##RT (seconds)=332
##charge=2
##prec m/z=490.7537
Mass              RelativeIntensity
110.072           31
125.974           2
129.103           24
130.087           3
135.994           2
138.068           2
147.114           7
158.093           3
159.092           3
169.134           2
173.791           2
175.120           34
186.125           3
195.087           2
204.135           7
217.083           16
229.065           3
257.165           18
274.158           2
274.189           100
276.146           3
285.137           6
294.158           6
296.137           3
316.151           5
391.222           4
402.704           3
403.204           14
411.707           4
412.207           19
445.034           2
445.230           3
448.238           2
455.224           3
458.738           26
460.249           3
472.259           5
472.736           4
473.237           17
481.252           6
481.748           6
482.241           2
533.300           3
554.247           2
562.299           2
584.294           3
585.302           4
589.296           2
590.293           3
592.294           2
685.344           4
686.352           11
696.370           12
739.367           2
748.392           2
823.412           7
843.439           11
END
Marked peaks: 175.120 y(1) +R; 696.370 y(5); 843.439 y(6) +F; 285.137 b(2) +HF; 158.093 y(1)-17; 481.748 precursor-18^2; 482.241 precursor-17^2; 110.072 Imm-H
Match: HFYEKTR
Est. probability: 0.95
Elemental formula: C45H65N13O12
Calculated monoisotopic mass: 979.4876 Da
Mass error: +5.4 ppm
Explained intensity: 22%
Bond coverage: 3 of 6
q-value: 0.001
From protein: Ribonuclease J (rnj, A0A8S0W4M4)
Position in protein: 535-541
Protein's organism: Acididesulfobacillus acetoxydans

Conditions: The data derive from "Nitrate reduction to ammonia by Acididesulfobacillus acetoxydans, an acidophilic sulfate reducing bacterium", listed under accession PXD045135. Taxon: Acididesulfobacillus acetoxydans. Enzymatic digestion was performed using trypsin. Note that the data were acquired on Orbitrap Exploris 480 with HCD fragmentation.